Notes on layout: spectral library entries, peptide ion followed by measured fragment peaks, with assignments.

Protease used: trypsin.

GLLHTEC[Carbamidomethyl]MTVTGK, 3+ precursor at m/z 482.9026
[505.29,100%] (y5)
[305.18,50%] (y3)
[404.25,44%] (y4)
[1276.59,44%] (y11)
[636.33,35%] (y6)
[811.37,31%] (b7)
[638.80,25%] (y11++)
[651.34,25%] (b6)
[1163.51,23%] (y10)
[421.25,15%] (b4)
[1043.45,14%] (b9)
[487.28,13%] (y5-H2O)
[522.30,13%] (b5)
[793.35,13%] (b7-H2O)
[633.33,12%] (b6-H2O)
[528.19,11%] (int HTEC[Carbamidomethyl])
[629.79,11%] (y11-H2O++)
[1026.45,11%] (y9)
[481.23,11%] (int LHTE)
[924.40,11%] (b8-H2O)
[668.37,11%]
[573.25,10%] (y10-H2O++)
[720.36,9%]
[581.28,9%]
[698.28,9%]
[425.20,8%]
[513.22,8%] (b9-H2O++)
[621.29,7%]
[477.27,7%]
[811.39,6%]
[415.19,6%]
[523.26,5%]
[297.15,5%]
[942.41,5%] (b8)
[392.69,5%]
[476.90,5%] (p-H2O+++)
[306.19,5%]
[223.15,5%]
[368.15,5%]
[251.14,5%]
[549.76,5%]
[234.12,5%]
[618.33,5%] (y6-H2O)
[682.33,5%]
[386.23,4%] (y4-H2O)
[463.23,4%]
[458.56,4%]
[287.17,4%] (y3-H2O)
[326.17,4%] (b6++)
[352.20,4%] (int LHT)
[641.27,4%]
[471.23,4%]
[775.41,4%]
[825.40,4%]
[325.19,4%]
[318.67,4%] (y6++)
[651.32,4%]
[381.18,4%]
[592.29,4%]
[267.11,3%]
[783.37,3%] (a7)
[306.17,3%]
[498.26,3%]
[239.11,3%] (int HT)
Match confidence: 0.99

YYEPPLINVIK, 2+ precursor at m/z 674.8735
[893.58,100%] (y8)
[299.13,46%] (a2)
[796.52,34%] (y7)
[327.13,23%] (b2)
[1022.62,13%] (y9)
[456.17,8%] (b3)
[537.34,7%] (int PLINV)
[473.30,7%] (y4)
[747.47,6%]
[535.32,5%] (int PPLIN)
[634.39,4%] (int PPLINV)
[763.43,4%]
[391.23,3%]
[260.19,3%] (y2)
[399.78,3%]
[1004.60,3%] (y9-H2O)
[586.39,3%] (y5)
[282.10,3%]
[370.24,2%]
[424.77,2%]
[473.25,2%]
[882.08,2%]
[293.11,2%] (int YE)
[898.47,2%]
[381.17,2%]
[428.17,2%] (a3)
[748.41,2%]
[321.10,2%]
[628.85,2%]
[657.28,2%]
[805.44,2%]
[442.18,2%]
[788.35,2%]
[374.72,2%]
[699.47,2%] (y6)
[266.16,2%]
[759.89,2%]
[837.41,2%]
[950.50,2%]
[325.22,2%]
[538.31,2%]
[683.86,2%]
[789.07,2%]
[398.24,2%]
[587.40,2%]
[299.21,2%]
[825.42,2%]
[306.14,1%]
[666.36,1%] (p-NH3++)
[707.35,1%]
[1186.71,1%]
[447.31,1%]
[918.47,1%]
[440.78,1%]
[533.32,1%]
[629.78,1%]
[836.41,1%]
[908.54,1%]
[370.14,1%]
[412.15,1%]
[509.34,1%]
[665.36,1%]
[789.43,1%]
[634.36,1%]
Match confidence: 0.99